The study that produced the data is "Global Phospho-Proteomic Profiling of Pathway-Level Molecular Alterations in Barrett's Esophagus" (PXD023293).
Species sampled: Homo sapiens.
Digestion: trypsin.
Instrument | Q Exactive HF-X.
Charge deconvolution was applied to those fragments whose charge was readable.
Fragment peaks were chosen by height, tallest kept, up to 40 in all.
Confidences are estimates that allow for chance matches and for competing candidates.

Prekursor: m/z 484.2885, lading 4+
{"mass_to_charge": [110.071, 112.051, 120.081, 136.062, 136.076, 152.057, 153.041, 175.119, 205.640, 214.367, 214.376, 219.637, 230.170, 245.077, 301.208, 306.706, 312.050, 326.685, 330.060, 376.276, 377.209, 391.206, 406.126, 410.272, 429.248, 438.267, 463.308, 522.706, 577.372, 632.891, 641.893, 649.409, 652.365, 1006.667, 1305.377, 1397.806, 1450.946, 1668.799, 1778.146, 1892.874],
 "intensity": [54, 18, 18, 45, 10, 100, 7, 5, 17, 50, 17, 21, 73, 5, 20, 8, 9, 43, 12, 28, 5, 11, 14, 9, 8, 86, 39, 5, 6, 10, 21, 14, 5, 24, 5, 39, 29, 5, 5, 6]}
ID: [+229.1629]-AHVDEFK[+229.1629]SVSK[+229.1629] (high, 99%)
PTMs: a TMT 6/10/11-plex tag on the N-terminus, a TMT 6/10/11-plex tag on K7 and a TMT 6/10/11-plex tag on K11
Monoisotopic mass: 1933.1241 Da
Cleavages seen: 9 of 10
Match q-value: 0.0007
Taxon: Homo sapiens
Observed mass: 1933.125 Da
Labelled peaks: 110.07: imm. H; 120.08: imm. F; 219.64: b2++; 230.17: tag ion; 245.08: DE internal; 301.21: b1; 326.69: b4++; 376.28: y1; 391.21: b5++; 410.27: a2; 429.25: b7+++; 438.27: b2; 463.31: y2; 577.37: y6++; 632.89: y7-H2O++; 641.89: y7++; 649.41: y4; 652.37: b4; 1006.67: y5; 1397.81: y8